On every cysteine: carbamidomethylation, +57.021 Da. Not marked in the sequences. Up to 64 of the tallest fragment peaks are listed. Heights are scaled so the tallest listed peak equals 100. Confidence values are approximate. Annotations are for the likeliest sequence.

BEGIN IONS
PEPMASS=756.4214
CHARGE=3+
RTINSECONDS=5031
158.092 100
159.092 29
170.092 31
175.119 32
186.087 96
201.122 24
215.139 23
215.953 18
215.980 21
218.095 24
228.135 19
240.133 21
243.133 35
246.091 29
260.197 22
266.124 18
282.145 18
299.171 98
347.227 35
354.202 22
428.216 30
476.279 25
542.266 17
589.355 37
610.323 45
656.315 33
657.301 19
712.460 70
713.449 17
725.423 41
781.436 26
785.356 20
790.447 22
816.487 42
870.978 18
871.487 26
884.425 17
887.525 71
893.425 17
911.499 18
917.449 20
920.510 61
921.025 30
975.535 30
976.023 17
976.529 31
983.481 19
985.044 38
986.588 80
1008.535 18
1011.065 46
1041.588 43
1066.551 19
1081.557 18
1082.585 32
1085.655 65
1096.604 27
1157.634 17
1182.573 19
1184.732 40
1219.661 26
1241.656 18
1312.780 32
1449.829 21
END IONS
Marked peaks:
- y2 +IK, 260.197
- y3 +S, 347.227
- y4 +E, 476.279
- y5 +L, 589.355
- y7 +NI, 816.487
- y8 +A, 887.525
- y9 +V, 986.588
- y10 +V, 1085.655
- y11 +V, 1184.732
- y12 +Q, 1312.780
- y13 +H, 1449.829
- y13^2, 725.423
- y15^2 +YQ, 870.978
- y16^2 +V, 920.510
- y17^2 +E, 985.044
- y18^2 +L, 1041.588
- b2 +NA, 186.087
- b3 +L, 299.171
- b4 +E, 428.216
- b9^2, 542.266
- b10 +V, 1182.573
- y16-H2O^2, 911.499
- y17-H2O^2, 976.023
- y17-NH3^2, 976.529
- b3-NH3, 282.145
- a2, 158.092
- internal SI, 201.122
- internal LE-CO, 215.139
- internal QV, 228.135
- internal LE, 243.133
- internal QH, 266.124
- y15^2 iso1, 871.487
Peptide call: NALEVYQHQVVVANILESIK 0.99
Theoretical neutral mass: 2266.2321 Da
Mass error: +4.5 ppm
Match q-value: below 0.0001
Protein: Phosphopantothenate--cysteine ligase (Ppcs, Q8VDG5)
Observed mass: 2266.242 Da
Residues the ladder does not order: N1-A2, Y6-Q7, N14-I15, I19-K20

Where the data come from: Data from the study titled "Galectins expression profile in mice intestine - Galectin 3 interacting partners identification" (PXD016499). This one is from Mus musculus. Sample details: strain: C57BL/6; material: jejunum enterocytes. Proteins were digested with trypsin. Fragment ions were generated by HCD.